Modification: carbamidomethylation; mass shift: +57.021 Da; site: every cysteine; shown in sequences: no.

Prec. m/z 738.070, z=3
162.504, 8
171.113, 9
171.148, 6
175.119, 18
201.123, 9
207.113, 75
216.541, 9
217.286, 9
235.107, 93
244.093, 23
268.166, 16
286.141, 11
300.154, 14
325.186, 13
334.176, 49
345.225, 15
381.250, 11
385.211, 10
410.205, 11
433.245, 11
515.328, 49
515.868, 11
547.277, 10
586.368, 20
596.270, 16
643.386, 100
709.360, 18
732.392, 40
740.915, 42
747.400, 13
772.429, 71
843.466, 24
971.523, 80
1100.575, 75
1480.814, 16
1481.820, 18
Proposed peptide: SFVVADIPGLIEGAAEGAGLGIR
Certainty: 0.99
Other contenders: none in contention
Chemical formula: C99H162N26O31
Theoretical neutral mass: 2211.1899 Da
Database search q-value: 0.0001
Neutral mass: 2211.188 Da
Order taken from the database: S1-F2, A5-I7, P8-I11, G13-A14, G19-L20, G21-I22
Fragment matches: y1 +R at 175.119, y3 +GI at 345.225, y5 +GL at 515.328, y6 +A at 586.368, y7 +G at 643.386, y8 +E at 772.429, y9 +A at 843.466, y11 +GA at 971.523, y12 +E at 1100.575, y16 at 1480.814, y16++ at 740.915, b2 +SF at 235.107, b3 +V at 334.176, b4 +V at 433.245, b7 +ADI at 732.392, a2 at 207.113, internal VA at 171.113, internal IPG at 268.166, internal VAD at 286.141, internal ADI at 300.154, internal IPGL at 381.250, internal VVAD at 385.211, y16 M+1 at 1481.820

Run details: Experimental condition: method: data-dependent acquisition. Peptides were generated by digestion with trypsin. Fragmentation: HCD.